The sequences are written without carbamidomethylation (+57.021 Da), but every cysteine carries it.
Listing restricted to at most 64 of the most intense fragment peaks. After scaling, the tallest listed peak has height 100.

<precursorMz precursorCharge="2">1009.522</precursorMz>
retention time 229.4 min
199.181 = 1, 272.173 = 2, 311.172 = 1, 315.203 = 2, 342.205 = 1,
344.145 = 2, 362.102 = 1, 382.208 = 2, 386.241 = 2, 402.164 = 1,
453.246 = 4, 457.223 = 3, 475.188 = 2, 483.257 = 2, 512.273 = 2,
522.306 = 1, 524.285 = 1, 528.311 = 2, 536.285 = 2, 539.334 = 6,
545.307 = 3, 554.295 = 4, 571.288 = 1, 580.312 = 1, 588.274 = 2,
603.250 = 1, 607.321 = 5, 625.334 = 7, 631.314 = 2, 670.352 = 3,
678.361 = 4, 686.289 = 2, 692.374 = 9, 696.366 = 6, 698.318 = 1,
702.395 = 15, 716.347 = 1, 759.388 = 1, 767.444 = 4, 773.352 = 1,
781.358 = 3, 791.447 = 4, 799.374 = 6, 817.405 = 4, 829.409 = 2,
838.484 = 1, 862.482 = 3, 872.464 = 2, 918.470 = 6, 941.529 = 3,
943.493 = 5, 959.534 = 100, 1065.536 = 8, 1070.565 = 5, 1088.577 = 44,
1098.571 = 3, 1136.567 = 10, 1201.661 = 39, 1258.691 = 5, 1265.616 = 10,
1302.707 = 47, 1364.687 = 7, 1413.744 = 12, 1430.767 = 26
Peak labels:
- 272.173: y2 +PR
- 545.307: y5 +SSV
- 692.374: y6 +F
- 791.447: y7 +V
- 862.482: y8 +A
- 959.534: y9 +P
- 1088.577: y10 +E
- 1201.661: y11 +L
- 1302.707: y12 +T
- 1430.767: y13 +Q
- 342.205: b3 +LLD
- 588.274: b5 +DM
- 941.529: y9-H2O
- 1070.565: y10-H2O
- 1413.744: y13-NH3
- 698.318: b6-H2O
- 799.374: b7-H2O
- 199.181: a2
- 344.145: int LDD
- 362.102: int DDM
- 475.188: int LDDM
Proposed sequence: LLDDMQTLEPAVFSSVPR
How sure: 0.99
Mods: none
Chemical formula: C89H144N22O29S
Share of listed intensity explained: 66%
Bond coverage: 11 of 17
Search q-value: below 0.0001
Source protein: Long-chain fatty acid CoA ligase, putative (BN1205_103635, V4YTZ2)
Position in protein: 396-413
Taxon: Toxoplasma gondii
Precursor neutral mass: 2017.029 Da
Order not shown by the fragments: L1-D3, D4-M5, S14-V16, P17-R18

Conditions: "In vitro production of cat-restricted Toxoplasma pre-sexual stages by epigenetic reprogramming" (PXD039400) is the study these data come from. Organisms in this study: Homo sapiens and Toxoplasma gondii RH. Recorded for this sample: strain: RH AP2XII-1 mAID / AP2XI-2 mAID; material: infected human foreskin fibroblast cells; genotype: AP2XII-1 and AP2XI-2 conditional double knockdown (auxin-inducible degron); treatment: indole-3-acetic acid (AP2 depletion); time: 48 h; medium: DMEM with 10% fetal bovine serum. The proteins underwent trypsin digestion. What were the spectra measured on? Q Exactive HF.